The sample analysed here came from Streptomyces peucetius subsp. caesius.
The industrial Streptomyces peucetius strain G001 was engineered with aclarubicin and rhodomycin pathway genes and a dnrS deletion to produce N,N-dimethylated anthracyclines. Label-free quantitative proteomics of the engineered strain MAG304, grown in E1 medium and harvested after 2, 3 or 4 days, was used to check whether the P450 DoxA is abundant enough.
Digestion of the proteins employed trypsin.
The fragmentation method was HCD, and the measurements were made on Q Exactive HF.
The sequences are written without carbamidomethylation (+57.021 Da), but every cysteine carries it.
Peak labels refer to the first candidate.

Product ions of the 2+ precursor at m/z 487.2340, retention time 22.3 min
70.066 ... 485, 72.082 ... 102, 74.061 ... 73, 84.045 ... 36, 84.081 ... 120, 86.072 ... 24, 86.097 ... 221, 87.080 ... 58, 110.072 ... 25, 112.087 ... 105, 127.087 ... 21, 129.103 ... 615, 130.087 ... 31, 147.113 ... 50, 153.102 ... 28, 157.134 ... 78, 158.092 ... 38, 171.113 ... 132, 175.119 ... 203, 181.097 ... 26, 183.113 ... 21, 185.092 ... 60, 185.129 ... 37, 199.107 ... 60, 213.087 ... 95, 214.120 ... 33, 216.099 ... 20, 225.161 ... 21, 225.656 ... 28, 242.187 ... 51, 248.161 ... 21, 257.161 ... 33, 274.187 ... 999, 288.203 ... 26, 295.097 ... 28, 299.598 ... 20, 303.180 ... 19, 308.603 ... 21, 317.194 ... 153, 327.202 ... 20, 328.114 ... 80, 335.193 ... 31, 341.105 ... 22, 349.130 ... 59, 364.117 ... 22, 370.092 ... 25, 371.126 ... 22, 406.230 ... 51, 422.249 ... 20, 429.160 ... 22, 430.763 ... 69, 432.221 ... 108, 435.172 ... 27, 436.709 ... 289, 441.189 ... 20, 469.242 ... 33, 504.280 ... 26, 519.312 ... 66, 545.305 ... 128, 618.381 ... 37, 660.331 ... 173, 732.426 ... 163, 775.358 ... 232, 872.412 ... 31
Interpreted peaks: 175.119 -> y1 +R, 317.194 -> y3 +AA, 432.221 -> y4 +D, 545.305 -> y5 +L, 660.331 -> y6 +D, 775.358 -> y7 +D, 872.412 -> y8 +P, 436.709 -> y8^2+, 199.107 -> b2 +TP, 429.160 -> b4 +DD, 158.092 -> y1-NH3, 181.097 -> b2-H2O, 74.061 -> a1, 171.113 -> a2, 328.114 -> internal PDD, 70.066 -> P immonium, 86.097 -> L/I immonium, 112.087 -> R-NH3 immonium
Rank 1: TPDDLDAAR [0.99]
PTMs: none | Molecular formula: C39H64N12O17 | Precursor error: +2.3 ppm | Explained intensity: 43% | Bond coverage: 7 of 8 | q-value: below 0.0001 | Source protein: Malonyl CoA-acyl carrier protein transacylase (OGH68_10880, A0ABY6I4P2) | Position in protein: 288-296 | Organism: Streptomyces peucetius | Precursor neutral mass: 972.453 Da
Looks chimeric with: LKNVIASTK [z=2] - 147.113 -> y1, 242.187 -> b2, 248.161 -> y2, 335.193 -> y3, 406.230 -> y4, 519.312 -> y5, 618.381 -> y6, 732.426 -> y7